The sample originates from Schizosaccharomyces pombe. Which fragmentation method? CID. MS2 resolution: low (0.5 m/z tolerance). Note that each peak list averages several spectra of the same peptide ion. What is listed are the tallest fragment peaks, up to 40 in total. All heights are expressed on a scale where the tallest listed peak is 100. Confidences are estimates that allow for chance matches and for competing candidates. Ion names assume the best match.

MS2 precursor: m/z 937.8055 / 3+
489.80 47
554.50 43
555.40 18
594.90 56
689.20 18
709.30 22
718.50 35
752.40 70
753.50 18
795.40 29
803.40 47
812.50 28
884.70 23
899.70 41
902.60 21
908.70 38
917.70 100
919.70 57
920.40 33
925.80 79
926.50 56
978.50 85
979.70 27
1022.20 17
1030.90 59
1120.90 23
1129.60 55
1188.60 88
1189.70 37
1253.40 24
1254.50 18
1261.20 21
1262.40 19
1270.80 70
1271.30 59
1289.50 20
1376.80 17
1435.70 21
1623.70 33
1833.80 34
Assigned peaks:
m/z 489.80: y9^2+
m/z 594.90: y11^2+
m/z 689.20: y13^2+
m/z 709.30: b14-H2O^2+
m/z 718.50: b14^2+
m/z 752.40: y7
m/z 753.50: y7 13C
m/z 803.40: b16-H2O^2+
m/z 812.50: b16^2+
m/z 917.70: b18^2+
m/z 978.50: y9
m/z 1030.90: b20^2+
m/z 1120.90: b22-H2O^2+ or b22-NH3^2+
m/z 1129.60: b22^2+
m/z 1188.60: y11
m/z 1189.70: y11 13C
m/z 1270.80: b25^2+
m/z 1289.50: y25^2+ or y12
m/z 1376.80: y13
m/z 1435.70: b14
m/z 1623.70: b16
m/z 1833.80: b18
Likeliest peptide: HPLNATNGTSQSNISTPLPEPTPGQPR (0.90)
Modified residues: none; Elemental formula: C119H191N37O42; Calculated monoisotopic mass: 2810.3947 Da; Organism: Schizosaccharomyces pombe; Residues the ladder does not order: H1-I14, S15-T16, P17-L18, P19-E20, P21-T22, P23-Q25, P26-R27